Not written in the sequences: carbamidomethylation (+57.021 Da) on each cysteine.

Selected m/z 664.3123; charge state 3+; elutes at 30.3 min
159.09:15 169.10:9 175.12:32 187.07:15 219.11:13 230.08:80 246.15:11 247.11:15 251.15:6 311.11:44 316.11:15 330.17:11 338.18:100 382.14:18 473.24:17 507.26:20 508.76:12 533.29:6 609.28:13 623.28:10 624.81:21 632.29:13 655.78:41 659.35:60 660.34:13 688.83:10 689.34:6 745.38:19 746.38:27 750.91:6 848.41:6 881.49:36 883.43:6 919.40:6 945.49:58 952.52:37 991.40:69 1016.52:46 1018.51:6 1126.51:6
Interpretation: ADEWLLHDQHSPTASAGR
Match confidence: high, 90%
Close rivals: none
Modified residues: none; Molecular formula: C85H127N27O29; Monoisotopic mass: 1989.9293 Da; Error: -7.1 ppm; Intensity explained: 25%; From protein: Acyl-CoA thiolesterase II (FRAAL1949, Q0RPD4); Organism: Frankia alni; Stretches of unproven order: A1-D2, D8-Q9, P12-G17
Identified fragments:
| m/z | ion |
|---|---|
| 175.12 | y1 |
| 659.35 | y7 |
| 330.17 | y7^2 |
| 746.38 | y8 |
| 883.43 | y9 |
| 1126.51 | y11 |
| 632.29 | y12^2 |
| 688.83 | y13^2 |
| 745.38 | y14^2 |
| 187.07 | b2 |
| 316.11 | b3 |
| 623.28 | b10^2 |
| 159.09 | imm(W) |

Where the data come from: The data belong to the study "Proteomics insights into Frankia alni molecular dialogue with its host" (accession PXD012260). Sample species: Frankia alni ACN14a. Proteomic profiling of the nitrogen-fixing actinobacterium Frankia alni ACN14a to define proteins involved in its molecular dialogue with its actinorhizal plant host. Experimental condition: strain: ACN14a. Protease used: trypsin. Instrument | Q Exactive.